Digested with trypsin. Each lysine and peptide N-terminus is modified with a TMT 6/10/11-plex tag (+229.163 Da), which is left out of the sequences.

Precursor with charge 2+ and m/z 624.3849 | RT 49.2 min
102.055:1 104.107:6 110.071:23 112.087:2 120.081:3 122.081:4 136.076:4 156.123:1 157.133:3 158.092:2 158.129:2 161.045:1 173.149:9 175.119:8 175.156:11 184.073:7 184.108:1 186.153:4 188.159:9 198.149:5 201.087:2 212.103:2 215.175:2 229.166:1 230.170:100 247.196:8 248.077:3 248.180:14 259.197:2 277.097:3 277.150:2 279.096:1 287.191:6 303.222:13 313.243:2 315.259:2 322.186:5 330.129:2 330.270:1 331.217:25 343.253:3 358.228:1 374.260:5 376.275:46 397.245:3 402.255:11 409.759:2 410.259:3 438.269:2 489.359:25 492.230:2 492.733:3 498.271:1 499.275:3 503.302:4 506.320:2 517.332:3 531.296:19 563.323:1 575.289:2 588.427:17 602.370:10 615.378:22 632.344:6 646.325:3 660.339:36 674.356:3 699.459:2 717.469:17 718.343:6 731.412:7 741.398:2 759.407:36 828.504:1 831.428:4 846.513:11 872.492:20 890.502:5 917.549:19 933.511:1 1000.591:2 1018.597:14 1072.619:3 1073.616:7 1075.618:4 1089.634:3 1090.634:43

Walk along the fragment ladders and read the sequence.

For precursor m/z 624.3849 and charge 2+: neutral mass 1246.755 Da.

Reading from the C-terminal end, the y series starts at water plus a proton (19.018):
y1 376.275: +357.257 = K(+229.16)
y2 489.359: +113.084 = L/I
y3 588.427: +99.068 = V
y4 717.469: +129.042 = E
y5 846.513: +129.044 = E
y6 917.549: +71.036 = A
Taking the last y ion from MH+ leaves 330.21 = T with the terminal +229.16

b series, N-terminal end first, starting from the mass of a proton (1.007):
b1 331.217: +330.210 = T with the terminal +229.16
b2 402.255: +71.038 = A
b3 531.296: +129.041 = E
b4 660.339: +129.043 = E
b5 759.407: +99.068 = V
b6 872.492: +113.085 = L/I
How far from the last b ion to MH+ minus water? 357.26 = K(+229.16)

The peptide comes out as TAEEVLK, calculated mass 1246.754 Da. The masses do not tell L from I, so that choice is not read from the ladders.

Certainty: 98%
Peak identities:
mz,ion
102.055,Imm-E
201.087,internal AE
230.170,tag ion
303.222,a1
330.129,internal AEE
331.217,b1
374.260,a2
376.275,y1
402.255,b2
489.359,y2
503.302,a3
531.296,b3
588.427,y3
615.378,precursor-H2O++
632.344,a4
660.339,b4
699.459,y4-H2O
717.469,y4
731.412,a5
741.398,b5-H2O
759.407,b5
828.504,y5-H2O
846.513,y5
872.492,b6
917.549,y6